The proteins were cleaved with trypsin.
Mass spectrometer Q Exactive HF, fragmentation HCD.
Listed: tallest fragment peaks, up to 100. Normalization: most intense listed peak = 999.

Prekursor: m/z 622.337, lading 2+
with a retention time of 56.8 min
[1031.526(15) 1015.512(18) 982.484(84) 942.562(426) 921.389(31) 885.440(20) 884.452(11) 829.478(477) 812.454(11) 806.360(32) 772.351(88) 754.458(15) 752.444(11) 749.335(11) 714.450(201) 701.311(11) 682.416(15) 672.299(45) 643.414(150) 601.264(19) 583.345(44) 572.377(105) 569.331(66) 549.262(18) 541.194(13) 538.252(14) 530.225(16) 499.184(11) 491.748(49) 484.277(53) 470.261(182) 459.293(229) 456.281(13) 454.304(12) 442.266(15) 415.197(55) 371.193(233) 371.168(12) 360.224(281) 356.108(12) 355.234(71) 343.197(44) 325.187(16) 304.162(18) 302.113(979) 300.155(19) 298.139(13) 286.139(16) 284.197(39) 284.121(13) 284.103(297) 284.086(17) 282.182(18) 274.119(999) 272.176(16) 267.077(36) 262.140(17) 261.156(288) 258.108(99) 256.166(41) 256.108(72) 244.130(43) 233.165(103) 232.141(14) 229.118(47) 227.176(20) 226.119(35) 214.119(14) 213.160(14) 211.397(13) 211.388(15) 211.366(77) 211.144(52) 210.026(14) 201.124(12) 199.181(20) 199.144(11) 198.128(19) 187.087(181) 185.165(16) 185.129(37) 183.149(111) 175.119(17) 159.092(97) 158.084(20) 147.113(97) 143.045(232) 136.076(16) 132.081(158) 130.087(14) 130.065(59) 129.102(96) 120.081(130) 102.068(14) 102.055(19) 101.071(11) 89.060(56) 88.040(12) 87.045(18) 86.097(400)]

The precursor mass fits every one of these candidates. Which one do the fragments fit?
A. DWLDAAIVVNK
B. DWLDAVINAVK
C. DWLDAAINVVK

Choice A (DWLDAAIVVNK). b and y ions matched to peaks: 15 for A, 9 for B and 12 for C.

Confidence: 99%
Identified fragments: 147.113 (y1); 261.156 (y2); 360.224 (y3); 459.293 (y4); 572.377 (y5); 643.414 (y6); 714.450 (y7); 829.478 (y8); 942.562 (y9); 302.113 (b2); 415.197 (b3); 530.225 (b4); 601.264 (b5); 672.299 (b6); 884.452 (b8); 129.102 (y1-H2O); 130.087 (y1-NH3); 244.130 (y2-NH3); 343.197 (y3-NH3); 442.266 (y4-NH3); 812.454 (y8-NH3); 284.103 (b2-H2O); 88.040 (a1); 274.119 (a2); 185.129 (int(AI)); 185.165 (int(IV-CO)); 199.144 (int(VV)); 201.124 (int(LD-CO)); 213.160 (int(IV)); 214.119 (int(VN)); 229.118 (int(LD)); 256.166 (int(AAI)); 258.108 (int(DAA)); 284.197 (int(AIV)); 300.155 (int(LDA)); 355.234 (int(AAIV)); 371.193 (int(LDAA)); 86.097 (Imm-L/I); 159.092 (Imm-W)